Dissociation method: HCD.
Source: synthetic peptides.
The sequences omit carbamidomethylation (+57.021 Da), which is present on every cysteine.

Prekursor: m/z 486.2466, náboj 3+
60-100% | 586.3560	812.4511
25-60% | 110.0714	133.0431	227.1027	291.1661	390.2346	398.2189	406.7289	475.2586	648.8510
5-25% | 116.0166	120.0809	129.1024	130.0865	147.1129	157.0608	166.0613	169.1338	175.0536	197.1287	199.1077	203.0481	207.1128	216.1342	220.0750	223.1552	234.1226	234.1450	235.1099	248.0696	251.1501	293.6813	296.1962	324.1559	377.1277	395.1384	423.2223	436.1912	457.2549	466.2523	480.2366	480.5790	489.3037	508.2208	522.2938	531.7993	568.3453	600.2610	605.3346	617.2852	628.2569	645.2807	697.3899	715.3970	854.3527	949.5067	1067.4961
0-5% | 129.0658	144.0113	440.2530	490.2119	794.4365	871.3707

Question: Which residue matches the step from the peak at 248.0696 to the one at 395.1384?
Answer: Observed difference: 147.0688. Matching residue: phenylalanine (F). Residue mass: 147.0684.

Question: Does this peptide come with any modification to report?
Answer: No reportable modification.

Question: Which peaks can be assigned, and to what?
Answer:
| m/z | ion |
|---|---|
| 147.1129 | y1 +K |
| 234.1450 | y2 +S |
| 291.1661 | y3 +G |
| 390.2346 | y4 +V |
| 489.3037 | y5 +V |
| 586.3560 | y6 +P |
| 293.6813 | y6^2 |
| 715.3970 | y7 +E |
| 812.4511 | y8 +P |
| 406.7289 | y8^2 |
| 949.5067 | y9 +H |
| 475.2586 | y9^2 |
| 531.7993 | y10^2 +L |
| 605.3346 | y11^2 +F |
| 648.8510 | y12^2 +S |
| 248.0696 | b2 +CS |
| 395.1384 | b3 +F |
| 508.2208 | b4 +L |
| 645.2807 | b5 +H |
| 871.3707 | b7 +PE |
| 436.1912 | b7^2 |
| 1067.4961 | b9 +PV |
| 129.1024 | y1-H2O |
| 130.0865 | y1-NH3 |
| 216.1342 | y2-H2O |
| 568.3453 | y6-H2O |
| 697.3899 | y7-H2O |
| 794.4365 | y8-H2O |
| 398.2189 | y8-NH3^2 |
| 466.2523 | y9-H2O^2 |
| 377.1277 | b3-H2O |
| 490.2119 | b4-H2O |
| 133.0431 | a1 |
| 220.0750 | a2 |
| 617.2852 | a5 |
| 169.1338 | PV-CO internal |
| 197.1287 | PV internal |
| 199.1077 | PE-CO internal |
| 207.1128 | SF-CO internal |
| 223.1552 | LH-CO internal |
| 227.1027 | PE internal |
| 235.1099 | SF internal |
| 251.1501 | LH internal |
| 296.1962 | PVV internal |
| 324.1559 | PEP internal |
| 423.2223 | PEPV internal |
| 440.2530 | PVVGS internal |
| 522.2938 | PEPVV internal |
| 110.0714 | imm(H) |
| 120.0809 | imm(F) |

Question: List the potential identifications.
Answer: CSFLHPEPVVGSK - secure

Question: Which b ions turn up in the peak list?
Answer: b2, b3, b4, b5, b7 and b9.

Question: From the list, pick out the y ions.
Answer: y1, y2, y3, y4, y5, y6, y7, y8, y9, y10, y11 and y12.

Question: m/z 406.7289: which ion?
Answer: mz=406.7289; ion=y8^2; description=the last 8 residues (PEPVVGSK), charge 2+